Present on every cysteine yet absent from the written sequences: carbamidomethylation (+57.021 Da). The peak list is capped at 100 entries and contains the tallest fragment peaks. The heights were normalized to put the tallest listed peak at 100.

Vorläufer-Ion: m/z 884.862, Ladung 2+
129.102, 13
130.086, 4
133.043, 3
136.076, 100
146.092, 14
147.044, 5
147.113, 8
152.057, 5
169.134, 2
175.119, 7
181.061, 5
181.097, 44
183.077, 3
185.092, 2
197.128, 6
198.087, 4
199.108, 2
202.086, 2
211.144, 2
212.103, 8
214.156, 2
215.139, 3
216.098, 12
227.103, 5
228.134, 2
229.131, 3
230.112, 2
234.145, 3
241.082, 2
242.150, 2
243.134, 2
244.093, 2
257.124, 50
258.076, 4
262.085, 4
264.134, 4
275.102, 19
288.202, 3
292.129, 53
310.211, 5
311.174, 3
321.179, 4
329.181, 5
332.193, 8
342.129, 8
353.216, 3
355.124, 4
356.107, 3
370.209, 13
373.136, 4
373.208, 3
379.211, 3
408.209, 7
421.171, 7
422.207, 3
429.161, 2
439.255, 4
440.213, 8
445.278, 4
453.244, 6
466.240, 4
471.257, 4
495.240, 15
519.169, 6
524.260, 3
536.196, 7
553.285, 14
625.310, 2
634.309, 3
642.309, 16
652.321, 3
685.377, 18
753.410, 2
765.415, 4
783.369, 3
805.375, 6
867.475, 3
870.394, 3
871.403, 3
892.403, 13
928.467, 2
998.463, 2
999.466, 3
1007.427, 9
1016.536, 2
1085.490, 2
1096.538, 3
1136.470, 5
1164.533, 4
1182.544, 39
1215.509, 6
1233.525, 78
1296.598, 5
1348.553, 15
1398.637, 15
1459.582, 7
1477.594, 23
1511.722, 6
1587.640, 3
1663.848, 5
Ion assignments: y1 +K at 147.113, y2 +S at 234.145, y3 +S at 321.179, y4 +S at 408.209, y5 +S at 495.240, y6 +F at 642.309, y7 +Y at 805.375, y8 +S at 892.403, y9 +D at 1007.427, y10 +E at 1136.470, y11 +P at 1233.525, y12 +D at 1348.553, y13 +E at 1477.594, b2 +YQ at 292.129, b3 +E at 421.171, b4 +D at 536.196, y1-H2O at 129.102, y1-NH3 at 130.086, y11-H2O at 1215.509, y13-H2O at 1459.582, y14-H2O at 1587.640, b2-NH3 at 275.102, b4-NH3 at 519.169, a2 at 264.134, internal-PE-CO at 199.108, internal-PE at 227.103, internal-EDP at 342.129, internal-QED-H2O at 355.124, internal-QED at 373.136, internal-PEDS at 429.161, imm Y at 136.076
Likeliest peptide: YQEDPEDSYFSSSSK [0.99]
Elemental formula: C76H105N17O32; Calculated mass: 1767.7112 Da; Bonds covered: 13 of 14; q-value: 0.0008; Source protein: ADP-ribosylation factor GTPase-activating protein 3 (Arfgap3, Q9D8S3); Protein positions: 341-355; Organism: Mus musculus

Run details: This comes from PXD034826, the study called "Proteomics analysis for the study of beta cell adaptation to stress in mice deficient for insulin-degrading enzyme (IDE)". Species: Mus musculus. Experimental condition: strain: NOD; material: pancreatic islets. The protein sample was treated with trypsin for digestion. MS used: timsTOF. Where isotope peaks gave a fragment's charge, it was converted to its singly charged m/z.